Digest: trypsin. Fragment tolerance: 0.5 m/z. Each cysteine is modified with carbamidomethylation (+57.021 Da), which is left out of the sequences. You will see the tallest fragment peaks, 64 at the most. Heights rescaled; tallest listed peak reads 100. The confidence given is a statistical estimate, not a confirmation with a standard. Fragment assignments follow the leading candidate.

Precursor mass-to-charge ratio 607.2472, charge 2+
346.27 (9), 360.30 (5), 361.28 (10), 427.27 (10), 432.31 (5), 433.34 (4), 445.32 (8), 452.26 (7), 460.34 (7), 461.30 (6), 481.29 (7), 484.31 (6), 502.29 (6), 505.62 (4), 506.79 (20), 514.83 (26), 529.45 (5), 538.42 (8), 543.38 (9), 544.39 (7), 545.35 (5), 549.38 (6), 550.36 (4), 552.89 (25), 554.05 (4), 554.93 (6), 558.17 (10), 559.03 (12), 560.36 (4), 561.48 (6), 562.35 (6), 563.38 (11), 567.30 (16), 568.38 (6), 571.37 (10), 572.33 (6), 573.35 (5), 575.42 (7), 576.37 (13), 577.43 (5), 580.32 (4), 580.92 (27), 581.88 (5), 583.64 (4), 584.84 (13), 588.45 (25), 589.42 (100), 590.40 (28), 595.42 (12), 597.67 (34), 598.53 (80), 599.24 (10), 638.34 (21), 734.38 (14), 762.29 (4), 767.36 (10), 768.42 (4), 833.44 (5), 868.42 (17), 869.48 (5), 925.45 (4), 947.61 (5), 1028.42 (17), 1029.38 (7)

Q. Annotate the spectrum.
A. {"y3 +YNR": 452.26, "y4 +D": 567.30, "y5 +A": 638.34, "y6 +E": 767.36, "y7 +T": 868.42, "y8 +C": 1028.42, "y8(2+)": 514.83, "b3 +GQC": 346.27, "b5 +TE": 576.37, "b7 +AD": 762.29, "b8 +Y": 925.45, "b5-H2O": 558.17, "precursor-H2O(2+)": 598.53, "y4 isotope": 568.38, "b5 isotope": 577.43, "y6 isotope": 768.42, "y7 isotope": 869.48, "y8 isotope": 1029.38}

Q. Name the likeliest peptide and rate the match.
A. GQCTEADYNR (secure)